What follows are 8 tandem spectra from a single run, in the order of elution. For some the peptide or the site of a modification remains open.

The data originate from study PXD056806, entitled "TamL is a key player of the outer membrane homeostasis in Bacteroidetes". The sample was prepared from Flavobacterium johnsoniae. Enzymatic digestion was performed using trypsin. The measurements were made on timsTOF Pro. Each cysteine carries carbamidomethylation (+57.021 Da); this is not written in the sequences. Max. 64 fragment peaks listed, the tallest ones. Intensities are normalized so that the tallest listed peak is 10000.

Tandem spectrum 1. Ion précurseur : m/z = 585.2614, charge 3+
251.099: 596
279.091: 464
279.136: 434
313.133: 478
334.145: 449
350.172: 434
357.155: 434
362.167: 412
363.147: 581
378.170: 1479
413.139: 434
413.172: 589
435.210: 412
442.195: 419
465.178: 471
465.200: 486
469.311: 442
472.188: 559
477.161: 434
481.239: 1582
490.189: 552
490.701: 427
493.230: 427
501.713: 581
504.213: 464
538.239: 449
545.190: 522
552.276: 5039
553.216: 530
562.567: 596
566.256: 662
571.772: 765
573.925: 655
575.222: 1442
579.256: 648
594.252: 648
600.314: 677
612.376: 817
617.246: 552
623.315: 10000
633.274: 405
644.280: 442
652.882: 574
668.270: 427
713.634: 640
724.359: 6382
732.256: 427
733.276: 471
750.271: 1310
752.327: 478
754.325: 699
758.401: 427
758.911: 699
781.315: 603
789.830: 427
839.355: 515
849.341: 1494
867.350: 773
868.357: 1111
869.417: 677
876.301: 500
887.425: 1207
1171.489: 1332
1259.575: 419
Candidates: {"YDVSEWSYTAAGNYK": "99%"}
Elemental formula: C80H108N18O27; Matched intensity: 55%
Annotation:
251.099: 596 = a2
279.091: 464 = unassigned
279.136: 434 = unassigned
313.133: 478 = unassigned
334.145: 449 = unassigned
350.172: 434 = a3
357.155: 434 = unassigned
362.167: 412 = unassigned
363.147: 581 = unassigned
378.170: 1479 = b3
413.139: 434 = unassigned
413.172: 589 = unassigned
435.210: 412 = y8-H2O 2+
442.195: 419 = unassigned
465.178: 471 = unassigned
465.200: 486 = b4
469.311: 442 = unassigned
472.188: 559 = unassigned
477.161: 434 = unassigned
481.239: 1582 = y4
490.189: 552 = unassigned
490.701: 427 = unassigned
493.230: 427 = unassigned
501.713: 581 = unassigned
504.213: 464 = unassigned
538.239: 449 = unassigned
545.190: 522 = unassigned
552.276: 5039 = y5
553.216: 530 = unassigned
562.567: 596 = unassigned
566.256: 662 = unassigned
571.772: 765 = y10-H2O 2+
573.925: 655 = unassigned
575.222: 1442 = unassigned
579.256: 648 = precursor-H2O 3+
594.252: 648 = b5
600.314: 677 = unassigned
612.376: 817 = unassigned
617.246: 552 = unassigned
623.315: 10000 = y6
633.274: 405 = unassigned
644.280: 442 = unassigned
652.882: 574 = unassigned
668.270: 427 = unassigned
713.634: 640 = unassigned
724.359: 6382 = y7
732.256: 427 = unassigned
733.276: 471 = unassigned
750.271: 1310 = unassigned
752.327: 478 = unassigned
754.325: 699 = unassigned
758.401: 427 = unassigned
758.911: 699 = unassigned
781.315: 603 = unassigned
789.830: 427 = unassigned
839.355: 515 = a7
849.341: 1494 = b7-H2O
867.350: 773 = b7
868.357: 1111 = unassigned
869.417: 677 = y8-H2O
876.301: 500 = unassigned
887.425: 1207 = y8
1171.489: 1332 = unassigned
1259.575: 419 = unassigned

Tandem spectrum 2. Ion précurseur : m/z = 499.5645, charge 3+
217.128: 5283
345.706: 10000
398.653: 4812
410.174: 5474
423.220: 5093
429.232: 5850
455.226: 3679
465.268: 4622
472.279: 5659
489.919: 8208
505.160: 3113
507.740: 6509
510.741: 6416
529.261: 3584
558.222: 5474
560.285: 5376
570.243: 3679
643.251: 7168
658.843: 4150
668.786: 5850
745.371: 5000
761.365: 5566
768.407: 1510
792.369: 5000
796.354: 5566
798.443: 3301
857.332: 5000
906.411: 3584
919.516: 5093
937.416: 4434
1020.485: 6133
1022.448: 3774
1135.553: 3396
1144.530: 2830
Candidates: {"TDFINNMTHEFK": "90%"}
Elemental formula: C66H97N17O21S; Matched intensity: 18%
Annotation:
217.128: 5283 = unassigned
345.706: 10000 = unassigned
398.653: 4812 = unassigned
410.174: 5474 = unassigned
423.220: 5093 = y3
429.232: 5850 = unassigned
455.226: 3679 = unassigned
465.268: 4622 = unassigned
472.279: 5659 = unassigned
489.919: 8208 = unassigned
505.160: 3113 = unassigned
507.740: 6509 = unassigned
510.741: 6416 = y8 2+
529.261: 3584 = unassigned
558.222: 5474 = unassigned
560.285: 5376 = y4
570.243: 3679 = unassigned
643.251: 7168 = unassigned
658.843: 4150 = unassigned
668.786: 5850 = unassigned
745.371: 5000 = unassigned
761.365: 5566 = unassigned
768.407: 1510 = unassigned
792.369: 5000 = y6
796.354: 5566 = unassigned
798.443: 3301 = unassigned
857.332: 5000 = unassigned
906.411: 3584 = y7
919.516: 5093 = unassigned
937.416: 4434 = b8
1020.485: 6133 = unassigned
1022.448: 3774 = unassigned
1135.553: 3396 = unassigned
1144.530: 2830 = unassigned

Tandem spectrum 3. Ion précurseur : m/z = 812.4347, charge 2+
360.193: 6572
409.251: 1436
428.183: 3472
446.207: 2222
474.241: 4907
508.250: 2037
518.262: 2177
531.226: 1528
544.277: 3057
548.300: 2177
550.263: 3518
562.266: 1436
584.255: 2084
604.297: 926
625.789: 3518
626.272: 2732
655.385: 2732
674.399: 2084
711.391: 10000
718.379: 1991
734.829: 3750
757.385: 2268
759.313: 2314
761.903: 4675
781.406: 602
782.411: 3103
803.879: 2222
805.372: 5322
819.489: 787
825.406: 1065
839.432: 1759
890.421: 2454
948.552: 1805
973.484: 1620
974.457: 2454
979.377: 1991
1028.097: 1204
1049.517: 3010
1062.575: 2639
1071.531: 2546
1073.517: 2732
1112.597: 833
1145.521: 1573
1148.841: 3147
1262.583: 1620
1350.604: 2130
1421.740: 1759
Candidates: {"TTPYVNEPITVVYK": "90%"}
Elemental formula: C76H118N16O23; Matched intensity: 31%
Annotation:
360.193: 6572 = PYV internal
409.251: 1436 = y3
428.183: 3472 = unassigned
446.207: 2222 = unassigned
474.241: 4907 = unassigned
508.250: 2037 = unassigned
518.262: 2177 = unassigned
531.226: 1528 = unassigned
544.277: 3057 = b5-H2O
548.300: 2177 = unassigned
550.263: 3518 = unassigned
562.266: 1436 = unassigned
584.255: 2084 = unassigned
604.297: 926 = unassigned
625.789: 3518 = unassigned
626.272: 2732 = unassigned
655.385: 2732 = unassigned
674.399: 2084 = unassigned
711.391: 10000 = y12 2+
718.379: 1991 = unassigned
734.829: 3750 = unassigned
757.385: 2268 = unassigned
759.313: 2314 = unassigned
761.903: 4675 = y13 2+
781.406: 602 = unassigned
782.411: 3103 = unassigned
803.879: 2222 = unassigned
805.372: 5322 = b7
819.489: 787 = y7
825.406: 1065 = unassigned
839.432: 1759 = unassigned
890.421: 2454 = unassigned
948.552: 1805 = y8
973.484: 1620 = unassigned
974.457: 2454 = unassigned
979.377: 1991 = unassigned
1028.097: 1204 = unassigned
1049.517: 3010 = unassigned
1062.575: 2639 = y9
1071.531: 2546 = unassigned
1073.517: 2732 = unassigned
1112.597: 833 = unassigned
1145.521: 1573 = unassigned
1148.841: 3147 = unassigned
1262.583: 1620 = unassigned
1350.604: 2130 = unassigned
1421.740: 1759 = y12

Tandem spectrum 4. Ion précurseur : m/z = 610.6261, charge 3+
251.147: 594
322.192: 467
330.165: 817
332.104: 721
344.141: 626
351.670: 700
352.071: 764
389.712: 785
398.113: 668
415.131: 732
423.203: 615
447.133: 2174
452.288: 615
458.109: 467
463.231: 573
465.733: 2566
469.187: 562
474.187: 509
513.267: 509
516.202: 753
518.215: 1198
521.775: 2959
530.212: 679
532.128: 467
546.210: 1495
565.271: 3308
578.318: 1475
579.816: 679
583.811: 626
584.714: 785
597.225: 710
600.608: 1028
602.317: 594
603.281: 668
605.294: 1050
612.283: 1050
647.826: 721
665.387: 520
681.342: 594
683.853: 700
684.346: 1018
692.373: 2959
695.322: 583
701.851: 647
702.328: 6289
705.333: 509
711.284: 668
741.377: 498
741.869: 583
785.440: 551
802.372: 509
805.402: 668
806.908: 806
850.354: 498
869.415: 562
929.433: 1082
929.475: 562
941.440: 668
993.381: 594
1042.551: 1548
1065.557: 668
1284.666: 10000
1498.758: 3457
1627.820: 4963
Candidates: {"SDEDVEILNIHGEGFR": "99%"}
Elemental formula: C78H120N22O29; Matched intensity: 58%
Annotation:
251.147: 594 = unassigned
322.192: 467 = y2
330.165: 817 = unassigned
332.104: 721 = b3
344.141: 626 = unassigned
351.670: 700 = y6 2+
352.071: 764 = unassigned
389.712: 785 = unassigned
398.113: 668 = unassigned
415.131: 732 = unassigned
423.203: 615 = unassigned
447.133: 2174 = b4
452.288: 615 = unassigned
458.109: 467 = unassigned
463.231: 573 = unassigned
465.733: 2566 = unassigned
469.187: 562 = unassigned
474.187: 509 = unassigned
513.267: 509 = y9-NH3 2+
516.202: 753 = unassigned
518.215: 1198 = unassigned
521.775: 2959 = y9 2+
530.212: 679 = unassigned
532.128: 467 = unassigned
546.210: 1495 = b5
565.271: 3308 = y5
578.318: 1475 = y10 2+
579.816: 679 = unassigned
583.811: 626 = unassigned
584.714: 785 = unassigned
597.225: 710 = unassigned
600.608: 1028 = unassigned
602.317: 594 = unassigned
603.281: 668 = unassigned
605.294: 1050 = unassigned
612.283: 1050 = unassigned
647.826: 721 = unassigned
665.387: 520 = unassigned
681.342: 594 = unassigned
683.853: 700 = y12-NH3 2+
684.346: 1018 = unassigned
692.373: 2959 = y12 2+
695.322: 583 = unassigned
701.851: 647 = unassigned
702.328: 6289 = y6
705.333: 509 = unassigned
711.284: 668 = unassigned
741.377: 498 = y13-NH3 2+
741.869: 583 = unassigned
785.440: 551 = unassigned
802.372: 509 = unassigned
805.402: 668 = y14-H2O 2+
806.908: 806 = unassigned
850.354: 498 = unassigned
869.415: 562 = unassigned
929.433: 1082 = unassigned
929.475: 562 = y8
941.440: 668 = unassigned
993.381: 594 = unassigned
1042.551: 1548 = y9
1065.557: 668 = unassigned
1284.666: 10000 = y11
1498.758: 3457 = y13
1627.820: 4963 = y14

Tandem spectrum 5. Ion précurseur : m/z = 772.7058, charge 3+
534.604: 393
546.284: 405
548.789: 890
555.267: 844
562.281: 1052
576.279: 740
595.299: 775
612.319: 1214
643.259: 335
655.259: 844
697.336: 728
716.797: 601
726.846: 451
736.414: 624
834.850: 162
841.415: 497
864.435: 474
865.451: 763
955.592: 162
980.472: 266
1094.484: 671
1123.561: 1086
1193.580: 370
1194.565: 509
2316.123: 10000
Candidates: {"NHCDKLELLVDDESWTLTK": "60%", "other": "40%"}
Annotation:
534.604: 393 = unassigned
546.284: 405 = unassigned
548.789: 890 = unassigned
555.267: 844 = unassigned
562.281: 1052 = b9 2+
576.279: 740 = unassigned
595.299: 775 = unassigned
612.319: 1214 = unassigned
643.259: 335 = unassigned
655.259: 844 = b5
697.336: 728 = unassigned
716.797: 601 = unassigned
726.846: 451 = b12 2+
736.414: 624 = unassigned
834.850: 162 = unassigned
841.415: 497 = unassigned
864.435: 474 = y7
865.451: 763 = unassigned
955.592: 162 = unassigned
980.472: 266 = unassigned
1094.484: 671 = y9
1123.561: 1086 = b9
1193.580: 370 = y10
1194.565: 509 = unassigned
2316.123: 10000 = precursor

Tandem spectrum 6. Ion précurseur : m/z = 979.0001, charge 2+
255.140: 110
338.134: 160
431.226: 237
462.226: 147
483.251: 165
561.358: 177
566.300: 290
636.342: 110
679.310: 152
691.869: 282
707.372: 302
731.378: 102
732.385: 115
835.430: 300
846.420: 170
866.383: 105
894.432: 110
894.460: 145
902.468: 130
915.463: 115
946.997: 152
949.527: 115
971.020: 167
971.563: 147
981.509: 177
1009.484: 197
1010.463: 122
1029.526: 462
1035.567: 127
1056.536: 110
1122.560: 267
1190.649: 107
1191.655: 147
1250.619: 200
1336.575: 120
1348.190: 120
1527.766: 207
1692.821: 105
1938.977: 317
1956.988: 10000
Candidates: {"APVYYLQLDYPQAYPR": "90%"}
Elemental formula: C94H133N21O25; Matched intensity: 70%
Annotation:
255.140: 110 = unassigned
338.134: 160 = unassigned
431.226: 237 = b4
462.226: 147 = unassigned
483.251: 165 = unassigned
561.358: 177 = unassigned
566.300: 290 = unassigned
636.342: 110 = unassigned
679.310: 152 = unassigned
691.869: 282 = unassigned
707.372: 302 = b6
731.378: 102 = y6
732.385: 115 = unassigned
835.430: 300 = b7
846.420: 170 = unassigned
866.383: 105 = unassigned
894.432: 110 = unassigned
894.460: 145 = y7
902.468: 130 = unassigned
915.463: 115 = unassigned
946.997: 152 = unassigned
949.527: 115 = unassigned
971.020: 167 = unassigned
971.563: 147 = unassigned
981.509: 177 = unassigned
1009.484: 197 = y8
1010.463: 122 = unassigned
1029.526: 462 = unassigned
1035.567: 127 = unassigned
1056.536: 110 = unassigned
1122.560: 267 = y9
1190.649: 107 = unassigned
1191.655: 147 = unassigned
1250.619: 200 = y10
1336.575: 120 = unassigned
1348.190: 120 = unassigned
1527.766: 207 = unassigned
1692.821: 105 = unassigned
1938.977: 317 = unassigned
1956.988: 10000 = precursor

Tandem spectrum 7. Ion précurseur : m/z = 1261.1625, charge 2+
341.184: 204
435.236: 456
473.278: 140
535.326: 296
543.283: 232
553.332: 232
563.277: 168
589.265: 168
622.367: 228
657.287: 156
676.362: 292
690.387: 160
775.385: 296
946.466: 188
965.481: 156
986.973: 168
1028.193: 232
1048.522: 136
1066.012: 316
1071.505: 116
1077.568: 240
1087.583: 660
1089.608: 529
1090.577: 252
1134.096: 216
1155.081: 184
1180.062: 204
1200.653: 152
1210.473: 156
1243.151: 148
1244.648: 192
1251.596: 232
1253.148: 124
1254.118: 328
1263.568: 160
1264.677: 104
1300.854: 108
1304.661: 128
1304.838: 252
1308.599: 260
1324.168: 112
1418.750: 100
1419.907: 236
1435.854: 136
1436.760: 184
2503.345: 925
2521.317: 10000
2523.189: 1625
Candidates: {"LVTGTVYDNTGTVLPGASVLETGTR": "60%", "other": "40%"}
Annotation:
341.184: 204 = unassigned
435.236: 456 = unassigned
473.278: 140 = unassigned
535.326: 296 = unassigned
543.283: 232 = unassigned
553.332: 232 = b6-H2O
563.277: 168 = y5
589.265: 168 = unassigned
622.367: 228 = unassigned
657.287: 156 = unassigned
676.362: 292 = y6
690.387: 160 = unassigned
775.385: 296 = unassigned
946.466: 188 = unassigned
965.481: 156 = unassigned
986.973: 168 = unassigned
1028.193: 232 = unassigned
1048.522: 136 = unassigned
1066.012: 316 = unassigned
1071.505: 116 = unassigned
1077.568: 240 = unassigned
1087.583: 660 = unassigned
1089.608: 529 = unassigned
1090.577: 252 = unassigned
1134.096: 216 = unassigned
1155.081: 184 = y23 2+
1180.062: 204 = unassigned
1200.653: 152 = y12
1210.473: 156 = unassigned
1243.151: 148 = unassigned
1244.648: 192 = unassigned
1251.596: 232 = unassigned
1253.148: 124 = unassigned
1254.118: 328 = unassigned
1263.568: 160 = unassigned
1264.677: 104 = unassigned
1300.854: 108 = unassigned
1304.661: 128 = unassigned
1304.838: 252 = unassigned
1308.599: 260 = unassigned
1324.168: 112 = unassigned
1418.750: 100 = unassigned
1419.907: 236 = unassigned
1435.854: 136 = unassigned
1436.760: 184 = unassigned
2503.345: 925 = unassigned
2521.317: 10000 = precursor
2523.189: 1625 = unassigned

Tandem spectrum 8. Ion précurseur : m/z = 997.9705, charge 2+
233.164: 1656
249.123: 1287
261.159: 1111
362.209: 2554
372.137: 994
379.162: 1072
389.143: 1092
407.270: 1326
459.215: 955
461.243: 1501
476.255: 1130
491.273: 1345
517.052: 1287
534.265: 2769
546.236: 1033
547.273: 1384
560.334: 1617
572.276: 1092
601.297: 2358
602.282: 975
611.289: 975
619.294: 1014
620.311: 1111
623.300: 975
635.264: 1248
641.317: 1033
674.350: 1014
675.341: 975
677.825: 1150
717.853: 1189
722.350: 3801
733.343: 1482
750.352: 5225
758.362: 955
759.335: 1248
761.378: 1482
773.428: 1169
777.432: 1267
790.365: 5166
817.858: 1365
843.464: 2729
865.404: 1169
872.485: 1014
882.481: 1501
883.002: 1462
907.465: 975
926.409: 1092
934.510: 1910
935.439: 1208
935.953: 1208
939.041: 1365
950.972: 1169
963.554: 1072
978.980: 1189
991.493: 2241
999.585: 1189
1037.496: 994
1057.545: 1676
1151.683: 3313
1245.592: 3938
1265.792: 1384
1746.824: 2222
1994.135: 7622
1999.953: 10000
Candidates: {"TFIQEMPYGGLFDWYK": "90%"}
Elemental formula: C97H131N19O25S; Matched intensity: 20%
Annotation:
233.164: 1656 = unassigned
249.123: 1287 = b2
261.159: 1111 = unassigned
362.209: 2554 = b3
372.137: 994 = unassigned
379.162: 1072 = unassigned
389.143: 1092 = unassigned
407.270: 1326 = unassigned
459.215: 955 = unassigned
461.243: 1501 = unassigned
476.255: 1130 = unassigned
491.273: 1345 = unassigned
517.052: 1287 = unassigned
534.265: 2769 = unassigned
546.236: 1033 = unassigned
547.273: 1384 = unassigned
560.334: 1617 = unassigned
572.276: 1092 = unassigned
601.297: 2358 = b5-H2O
602.282: 975 = b5-NH3
611.289: 975 = y4
619.294: 1014 = unassigned
620.311: 1111 = unassigned
623.300: 975 = y10 2+
635.264: 1248 = unassigned
641.317: 1033 = unassigned
674.350: 1014 = unassigned
675.341: 975 = unassigned
677.825: 1150 = unassigned
717.853: 1189 = unassigned
722.350: 3801 = unassigned
733.343: 1482 = unassigned
750.352: 5225 = b6
758.362: 955 = y5
759.335: 1248 = unassigned
761.378: 1482 = unassigned
773.428: 1169 = unassigned
777.432: 1267 = unassigned
790.365: 5166 = unassigned
817.858: 1365 = unassigned
843.464: 2729 = unassigned
865.404: 1169 = y14-NH3 2+
872.485: 1014 = unassigned
882.481: 1501 = unassigned
883.002: 1462 = unassigned
907.465: 975 = unassigned
926.409: 1092 = unassigned
934.510: 1910 = unassigned
935.439: 1208 = unassigned
935.953: 1208 = unassigned
939.041: 1365 = unassigned
950.972: 1169 = unassigned
963.554: 1072 = unassigned
978.980: 1189 = unassigned
991.493: 2241 = unassigned
999.585: 1189 = unassigned
1037.496: 994 = unassigned
1057.545: 1676 = unassigned
1151.683: 3313 = unassigned
1245.592: 3938 = y10
1265.792: 1384 = unassigned
1746.824: 2222 = y14
1994.135: 7622 = unassigned
1999.953: 10000 = unassigned